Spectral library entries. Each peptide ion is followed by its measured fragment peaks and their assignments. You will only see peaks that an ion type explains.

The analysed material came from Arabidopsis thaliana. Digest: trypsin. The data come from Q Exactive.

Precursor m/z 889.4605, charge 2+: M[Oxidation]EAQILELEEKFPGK
525.270/57 [b5-CH4SO+]
534.259/40 [int EEKF]
571.251/43 [b5-H2O+]
576.354/76 [y5+]
589.269/191 [b5+]
638.357/26 [b6-CH4SO+]
687.374/19 [y6-H2O+]
705.398/97 [y6+]
751.418/68 [y13++]
834.444/177 [y7+]
944.484/47 [b8+]
947.524/219 [y8+]
1058.556/127 [y9-H2O+]
1073.518/100 [b9+]
1076.568/413 [y9+]
1189.649/999 [y10+]
1302.742/529 [y11+]
1430.793/291 [y12+]
1477.720/196 [b12+]
1501.832/220 [y13+]
Estimated confidence: 99%